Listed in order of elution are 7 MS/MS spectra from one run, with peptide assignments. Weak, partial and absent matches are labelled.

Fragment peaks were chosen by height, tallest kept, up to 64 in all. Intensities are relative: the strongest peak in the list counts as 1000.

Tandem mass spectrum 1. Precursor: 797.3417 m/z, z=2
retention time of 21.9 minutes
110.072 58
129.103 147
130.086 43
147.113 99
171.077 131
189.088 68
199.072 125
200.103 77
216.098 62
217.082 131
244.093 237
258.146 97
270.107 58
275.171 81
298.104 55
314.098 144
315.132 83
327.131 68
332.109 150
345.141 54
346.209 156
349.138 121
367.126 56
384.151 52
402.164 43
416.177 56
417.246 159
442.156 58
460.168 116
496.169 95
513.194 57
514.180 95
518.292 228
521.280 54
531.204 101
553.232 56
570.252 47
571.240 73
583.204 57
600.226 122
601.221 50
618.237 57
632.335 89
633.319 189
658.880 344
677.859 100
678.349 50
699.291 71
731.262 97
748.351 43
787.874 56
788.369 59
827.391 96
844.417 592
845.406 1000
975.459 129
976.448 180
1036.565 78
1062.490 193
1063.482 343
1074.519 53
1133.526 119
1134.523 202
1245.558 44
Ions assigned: y1 +K = 147.11; y2 +Q = 275.17; y3 +A = 346.21; y4 +A = 417.25; y5 +T = 518.29; y6 +N(+0.98) = 633.32; y7 +D = 748.35; y8 +P = 845.41; y9 +M = 976.45; y10 +S = 1063.48; y11 +A = 1134.52; b2 +N(+0.98)T = 217.08; b3 +D = 332.11; b4 +Q = 460.17; b5 +A = 531.20; b6 +S = 618.24; y1-H2O = 129.10; y1-NH3 = 130.09; y2-NH3 = 258.15; y8-H2O = 827.39; y12-NH3 = 1245.56; b2-H2O = 199.07; b3-H2O = 314.10; b4-H2O = 442.16; b5-H2O = 513.19; b5-NH3 = 514.18; b6-H2O = 600.23; b6-NH3 = 601.22; b7-H2O = 731.26; a2 = 189.09; internal QA = 200.10; internal DQ-CO = 216.10; internal DQ = 244.09; internal DQA = 315.13; internal TDQ-H2O = 327.13; internal TDQ = 345.14; internal DQAS = 402.16; internal TDQA = 416.18; internal PDN(+0.98)TAA = 571.24
Matches: {"N(+0.98)TDQASMPDN(+0.98)TAAQK": "very strong, 98%"}
Elemental formula: C62H100N18O29S; Neutral mass: 1592.669 Da; Stretches of unproven order: N1-T2

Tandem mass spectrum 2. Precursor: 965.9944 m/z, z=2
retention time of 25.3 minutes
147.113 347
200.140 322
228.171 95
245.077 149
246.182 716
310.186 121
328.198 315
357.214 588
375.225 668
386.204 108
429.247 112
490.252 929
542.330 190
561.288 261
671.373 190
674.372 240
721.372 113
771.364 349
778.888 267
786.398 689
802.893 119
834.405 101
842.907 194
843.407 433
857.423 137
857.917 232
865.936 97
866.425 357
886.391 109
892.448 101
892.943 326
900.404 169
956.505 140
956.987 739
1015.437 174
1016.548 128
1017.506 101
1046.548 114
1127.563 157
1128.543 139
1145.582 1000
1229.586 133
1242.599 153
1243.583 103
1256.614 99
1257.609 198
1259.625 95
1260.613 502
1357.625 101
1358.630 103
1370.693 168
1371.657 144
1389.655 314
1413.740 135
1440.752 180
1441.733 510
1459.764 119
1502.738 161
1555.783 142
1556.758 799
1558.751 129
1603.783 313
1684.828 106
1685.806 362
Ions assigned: y1 +K = 147.11; y2 +V = 246.18; y3 +E = 375.23; y4 +N(+0.98) = 490.25; y5 +A = 561.29; y6 +L = 674.37; y9 +RGE = 1016.55; y10 +E = 1145.58; y11 +N(+0.98) = 1260.61; y12 +E = 1389.66; y13 +L = 1502.74; y14 +T = 1603.78; y15^2 +Q = 866.43; b2 +AK = 200.14; b3 +Q = 328.20; b4 +T = 429.25; b5 +L = 542.33; b6 +E = 671.37; b7 +N(+0.98) = 786.40; b11 = 1257.61; b12 +L = 1370.69; b13 +A = 1441.73; b13^2 = 721.37; b14 +N(+0.98) = 1556.76; b14^2 = 778.89; b15 +E = 1685.81; b15^2 = 843.41; b16^2 +V = 892.94; y2-H2O = 228.17; y3-H2O = 357.21; y10-H2O = 1127.56; y11-H2O = 1242.60; y11-NH3 = 1243.58; y15-H2O^2 = 857.42; y15-NH3^2 = 857.92; b3-H2O = 310.19; b15-H2O^2 = 834.41; a13 = 1413.74; prec-H2O^2 = 956.99; internal EN(+0.98) = 245.08
Matches: {"AKQTLEN(+0.98)ERGELAN(+0.98)EVK": "very strong, 99%"}
Elemental formula: C80H135N23O32; From protein: Myosin-9 (Myh9, Q8VDD5); Neutral mass: 1929.974 Da; Stretches of unproven order: A1-K2, R9-E11

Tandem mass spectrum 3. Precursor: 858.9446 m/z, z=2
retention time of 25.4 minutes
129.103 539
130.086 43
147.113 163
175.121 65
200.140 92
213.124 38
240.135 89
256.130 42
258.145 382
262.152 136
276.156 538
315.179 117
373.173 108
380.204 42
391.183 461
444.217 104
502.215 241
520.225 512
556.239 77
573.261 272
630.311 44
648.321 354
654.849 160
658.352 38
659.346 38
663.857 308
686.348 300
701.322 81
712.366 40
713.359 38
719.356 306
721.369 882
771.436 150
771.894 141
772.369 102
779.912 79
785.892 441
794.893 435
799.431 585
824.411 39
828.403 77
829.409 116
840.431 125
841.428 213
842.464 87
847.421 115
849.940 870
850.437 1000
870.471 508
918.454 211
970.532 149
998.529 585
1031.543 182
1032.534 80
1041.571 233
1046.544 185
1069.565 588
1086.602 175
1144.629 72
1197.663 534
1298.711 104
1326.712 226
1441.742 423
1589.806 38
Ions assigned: y1 +K = 147.11; y2 +E = 276.16; y3 +N(+0.98) = 391.18; y4 +E = 520.23; y5 +K = 648.32; y6 +A = 719.36; y7 +Q = 847.42; y8 +A = 918.45; y9 +L = 1031.54; y10 +I = 1144.63; y13^2 +REE = 779.91; b3 +ASR = 315.18; b4 +E = 444.22; b5 +E = 573.26; b6 +I = 686.35; b7 +L = 799.43; b8 +A = 870.47; b9 +Q = 998.53; b10 +A = 1069.57; b11 +K = 1197.66; b12 +E = 1326.71; b12^2 = 663.86; b13 +N(+0.98) = 1441.74; b13^2 = 721.37; b14^2 +E = 785.89; y1-H2O = 129.10; y1-NH3 = 130.09; y2-H2O = 258.15; y3-H2O = 373.17; y4-H2O = 502.22; y5-H2O = 630.31; y7-H2O = 829.41; b5-NH3 = 556.24; b12-H2O^2 = 654.85; b13-H2O^2 = 712.37; a6 = 658.35; a7 = 771.44; a9 = 970.53; a10 = 1041.57; a12 = 1298.71; prec-H2O^2 = 849.94; prec-NH3^2 = 850.44; internal AK = 200.14
Matches: {"ASREEILAQAKEN(+0.98)EK": "very strong, 99%"}
Elemental formula: C71H121N21O28; From protein: Myosin-9 (Myh9, Q8VDD5); Neutral mass: 1715.875 Da; Stretches of unproven order: A1-S2

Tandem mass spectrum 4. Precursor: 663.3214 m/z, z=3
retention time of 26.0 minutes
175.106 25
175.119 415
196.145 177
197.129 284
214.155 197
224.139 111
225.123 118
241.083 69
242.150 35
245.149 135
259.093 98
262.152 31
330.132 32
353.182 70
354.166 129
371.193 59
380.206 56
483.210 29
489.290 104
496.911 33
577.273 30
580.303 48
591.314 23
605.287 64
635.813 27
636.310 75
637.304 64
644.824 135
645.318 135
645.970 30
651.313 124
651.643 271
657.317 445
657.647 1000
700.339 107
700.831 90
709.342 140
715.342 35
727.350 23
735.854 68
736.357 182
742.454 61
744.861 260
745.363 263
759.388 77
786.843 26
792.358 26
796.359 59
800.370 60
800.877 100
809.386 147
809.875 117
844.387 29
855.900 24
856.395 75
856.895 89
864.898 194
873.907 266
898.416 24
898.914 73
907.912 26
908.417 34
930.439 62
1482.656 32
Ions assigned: y1 +R = 175.12; y4 +ASR = 489.29; y4^2 = 245.15; y10^2 = 580.30; y11^2 +E = 644.82; y12^2 +E = 709.34; y13^2 +A = 744.86; y14^2 +E = 809.39; y15^2 +E = 873.91; y16^2 +L = 930.44; b2 +QL = 242.15; b3 +E = 371.19; y11-H2O^2 = 635.81; y11-NH3^2 = 636.31; y12-H2O^2 = 700.34; y12-NH3^2 = 700.83; y13-H2O^2 = 735.85; y13-NH3^2 = 736.36; y14-H2O^2 = 800.37; y14-NH3^2 = 800.88; y15-H2O^2 = 864.90; b2-H2O = 224.14; b2-NH3 = 225.12; b3-H2O = 353.18; b3-NH3 = 354.17; b4-NH3 = 483.21; b16-H2O^2 = 898.42; b16-NH3^2 = 898.91; a2 = 214.16; prec-H2O^3 = 657.32; prec-NH3^3 = 657.65; internal EE-H2O = 241.08; internal EE = 259.09; internal EEA = 330.13; y13^2 iso1 = 745.36
Matches: {"QLEEAEEEAQRAN(+0.98)ASRR": "strong, 90%", "QLEEAEEEAQ(+0.98)RANASRR": "very weak, 5%"}
The doubt is over which residue is modified.
Elemental formula: C78H130N28O33; From protein: Myosin-9 (Myh9, Q8VDD5); Neutral mass: 1986.942 Da; Stretches of unproven order: E8-N13, A14-R16

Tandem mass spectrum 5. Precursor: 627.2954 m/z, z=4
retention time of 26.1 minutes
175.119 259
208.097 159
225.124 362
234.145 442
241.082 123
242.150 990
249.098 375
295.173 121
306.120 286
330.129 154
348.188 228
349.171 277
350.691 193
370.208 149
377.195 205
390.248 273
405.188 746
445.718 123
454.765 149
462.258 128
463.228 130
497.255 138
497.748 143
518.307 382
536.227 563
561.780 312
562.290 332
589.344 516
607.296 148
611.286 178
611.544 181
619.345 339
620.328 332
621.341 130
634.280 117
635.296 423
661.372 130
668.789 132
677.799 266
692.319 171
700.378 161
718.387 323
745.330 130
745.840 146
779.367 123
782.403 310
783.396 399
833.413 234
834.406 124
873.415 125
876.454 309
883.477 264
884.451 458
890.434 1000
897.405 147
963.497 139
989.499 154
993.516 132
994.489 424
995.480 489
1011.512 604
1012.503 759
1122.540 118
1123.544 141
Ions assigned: y1 +R = 175.12; y3 +SK = 390.25; y4 +Q = 518.31; y5 +A = 589.34; y5^2 = 295.17; y6 +E = 718.39; y7 +D = 833.41; y8 +G = 890.43; y8^2 = 445.72; y9 +V = 989.50; y15^2 = 834.41; b2 +HQ(-17.03) = 249.10; b3 +G = 306.12; b4 +V = 405.19; b5 +M = 536.23; b6 +V = 635.30; b7 +G = 692.32; b12^2 = 634.28; b13^2 +S = 677.80; y6-H2O = 700.38; y6-H2O^2 = 350.69; y8-NH3 = 873.42; b13-H2O^2 = 668.79; a4 = 377.20
Matches: {"HQ(-17.03)GVMVGM(+15.99)GQKDSYVGDEAQSKR": "moderate, 75%", "other": "very weak, 25%"}
Neutral mass: 2505.152 Da

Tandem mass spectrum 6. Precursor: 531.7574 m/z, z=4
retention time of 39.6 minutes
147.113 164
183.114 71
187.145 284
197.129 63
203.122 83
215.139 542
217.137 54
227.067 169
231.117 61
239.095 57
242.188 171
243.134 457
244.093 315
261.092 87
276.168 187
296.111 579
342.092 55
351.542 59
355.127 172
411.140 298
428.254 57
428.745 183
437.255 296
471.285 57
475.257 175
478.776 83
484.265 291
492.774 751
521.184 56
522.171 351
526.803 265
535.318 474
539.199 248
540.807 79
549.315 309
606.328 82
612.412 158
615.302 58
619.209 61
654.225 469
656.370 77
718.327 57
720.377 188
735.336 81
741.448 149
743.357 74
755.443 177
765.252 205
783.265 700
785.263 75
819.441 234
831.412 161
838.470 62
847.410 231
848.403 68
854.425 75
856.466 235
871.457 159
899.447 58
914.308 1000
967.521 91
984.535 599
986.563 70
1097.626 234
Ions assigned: y1 +K = 147.11; y2 +C(+45.99) = 296.11; y3 +N(+0.98) = 411.14; y4 +Q = 539.20; y5 +D = 654.23; y6 +E = 783.27; y7 +M = 914.31; b2 +LK = 242.19; b5 +KLE = 612.41; b6 +E = 741.45; b7^2 +D = 428.75; b8 +Q = 984.54; b8^2 = 492.77; b9 +I = 1097.63; b9^2 = 549.32; y4-H2O = 521.18; y4-NH3 = 522.17; y6-H2O = 765.25; b7-H2O = 838.47; b8-NH3 = 967.52; b8-NH3^2 = 484.27; b9-NH3^2 = 540.81; internal LE-CO = 215.14; internal LE = 243.13; internal DQ = 244.09; internal ME = 261.09
Matches: {"LKKLEEDQIIMEDQN(+0.98)C(+45.99)K": "very strong, 99%"}
Elemental formula: C88H150N22O32S3; From protein: Myosin-9 (Myh9, Q8VDD5); Neutral mass: 2123.000 Da; Stretches of unproven order: L1-K2, K3-E5

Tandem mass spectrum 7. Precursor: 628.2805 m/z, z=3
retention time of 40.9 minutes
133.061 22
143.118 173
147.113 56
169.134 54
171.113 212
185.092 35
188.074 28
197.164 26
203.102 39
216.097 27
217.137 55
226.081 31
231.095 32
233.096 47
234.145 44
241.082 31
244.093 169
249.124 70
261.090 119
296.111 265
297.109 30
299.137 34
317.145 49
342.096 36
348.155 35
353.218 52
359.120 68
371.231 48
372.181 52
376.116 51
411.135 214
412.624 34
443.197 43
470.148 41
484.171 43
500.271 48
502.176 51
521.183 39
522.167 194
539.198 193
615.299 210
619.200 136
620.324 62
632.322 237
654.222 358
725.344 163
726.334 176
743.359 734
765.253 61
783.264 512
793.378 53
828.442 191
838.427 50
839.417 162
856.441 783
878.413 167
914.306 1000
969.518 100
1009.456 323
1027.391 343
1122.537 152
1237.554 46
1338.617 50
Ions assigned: y1 +K = 147.11; y2 +C(+45.99) = 296.11; y3 +N(+0.98) = 411.14; y4 +Q = 539.20; y5 +D = 654.22; y6 +E = 783.26; y7 +M = 914.31; y8 +I = 1027.39; b3 +KLE = 371.23; b4 +E = 500.27; b5 +D = 615.30; b6 +Q = 743.36; b6^2 = 372.18; b7 +I = 856.44; b8 +I = 969.52; y4-H2O = 521.18; y4-NH3 = 522.17; y6-H2O = 765.25; b3-H2O = 353.22; b6-H2O = 725.34; b6-NH3 = 726.33; b7-H2O = 838.43; b7-NH3 = 839.42; a7 = 828.44; internal DQ-CO = 216.10; internal ME-CO = 233.10; internal DQ = 244.09; internal ME = 261.09; internal DQN(+0.98) = 359.12; internal MED = 376.12; internal EEDQ = 502.18
Matches: {"KLEEDQIIMEDQN(+0.98)C(+45.99)K": "very strong, 99%"}
Elemental formula: C76H127N19O30S3; From protein: Myosin-9 (Myh9, Q8VDD5); Neutral mass: 1881.820 Da; Stretches of unproven order: K1-E3

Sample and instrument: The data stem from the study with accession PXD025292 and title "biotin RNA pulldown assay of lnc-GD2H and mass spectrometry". The sample material stems from Mus musculus. Biotinylated lnc-GD2H RNA pulldown from C2C12 protein extract with streptavidin magnetic beads; SDS-PAGE, Coomassie-stained differential band excised, in-gel digestion; LC-MS/MS on Q Exactive; UniProt search. Experimental condition: strain: C2C12; material: myoblast cell protein extract; treatment: biotinylated lnc-GD2H RNA pulldown; extract: streptavidin RNA pulldown, excised gel band. Digestion enzyme: trypsin. Mass spectrometer: Q Exactive.